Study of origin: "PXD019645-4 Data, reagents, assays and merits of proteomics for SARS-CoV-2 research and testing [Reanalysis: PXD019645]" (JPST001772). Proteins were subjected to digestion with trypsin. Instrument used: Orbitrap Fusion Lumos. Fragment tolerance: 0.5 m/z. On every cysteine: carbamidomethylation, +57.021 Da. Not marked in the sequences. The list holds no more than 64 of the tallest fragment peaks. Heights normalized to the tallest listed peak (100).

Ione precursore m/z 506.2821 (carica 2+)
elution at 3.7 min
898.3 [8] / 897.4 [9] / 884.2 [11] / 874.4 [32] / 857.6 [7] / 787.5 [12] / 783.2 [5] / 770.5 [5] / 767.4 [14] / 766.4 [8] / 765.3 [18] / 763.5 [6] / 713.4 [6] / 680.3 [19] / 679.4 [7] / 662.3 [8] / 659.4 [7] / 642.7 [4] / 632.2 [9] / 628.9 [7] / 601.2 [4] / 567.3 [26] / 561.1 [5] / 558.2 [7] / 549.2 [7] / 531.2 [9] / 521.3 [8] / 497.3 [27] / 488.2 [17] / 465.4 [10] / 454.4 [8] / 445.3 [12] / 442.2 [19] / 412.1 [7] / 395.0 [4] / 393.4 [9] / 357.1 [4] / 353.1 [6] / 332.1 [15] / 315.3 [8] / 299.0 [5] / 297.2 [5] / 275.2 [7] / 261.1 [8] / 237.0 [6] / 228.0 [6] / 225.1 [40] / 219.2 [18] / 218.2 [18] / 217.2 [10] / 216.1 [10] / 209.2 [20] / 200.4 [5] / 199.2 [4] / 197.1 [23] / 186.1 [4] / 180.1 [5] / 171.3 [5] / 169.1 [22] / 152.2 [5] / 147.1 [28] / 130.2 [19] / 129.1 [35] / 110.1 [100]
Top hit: HSQTILNAK 0.99
Formula: C43H74N14O14; Calculated monoisotopic mass: 1010.5509 Da; Mass error: -1.2 ppm; Intensity explained: 39%; Neutral mass: 1010.550 Da
Assigned peaks:
898.3 [8] = ? / 897.4 [9] = ? / 884.2 [11] = ? / 874.4 [32] = y8+ / 857.6 [7] = ? / 787.5 [12] = y7+ / 783.2 [5] = ? / 770.5 [5] = y7-NH3+ / 767.4 [14] = ? / 766.4 [8] = ? / 765.3 [18] = ? / 763.5 [6] = ? / 713.4 [6] = ? / 680.3 [19] = b6+ / 679.4 [7] = ? / 662.3 [8] = b6-H2O+ / 659.4 [7] = y6+ / 642.7 [4] = ? / 632.2 [9] = ? / 628.9 [7] = ? / 601.2 [4] = ? / 567.3 [26] = b5+ / 561.1 [5] = ? / 558.2 [7] = ? / 549.2 [7] = b5-H2O+ / 531.2 [9] = ? / 521.3 [8] = ? / 497.3 [27] = p-H2O++ / 488.2 [17] = ? / 465.4 [10] = ? / 454.4 [8] = ? / 445.3 [12] = y4+ / 442.2 [19] = ? / 412.1 [7] = ? / 395.0 [4] = ? / 393.4 [9] = ? / 357.1 [4] = ? / 353.1 [6] = b3+ / 332.1 [15] = y3+ / 315.3 [8] = ? / 299.0 [5] = ? / 297.2 [5] = ? / 275.2 [7] = ? / 261.1 [8] = ? / 237.0 [6] = ? / 228.0 [6] = ? / 225.1 [40] = b2+ / 219.2 [18] = ? / 218.2 [18] = y2+ / 217.2 [10] = ? / 216.1 [10] = ? / 209.2 [20] = ? / 200.4 [5] = ? / 199.2 [4] = ? / 197.1 [23] = a2+ / 186.1 [4] = ? / 180.1 [5] = ? / 171.3 [5] = ? / 169.1 [22] = ? / 152.2 [5] = ? / 147.1 [28] = y1+ / 130.2 [19] = ? / 129.1 [35] = y1-H2O+ / 110.1 [100] = ?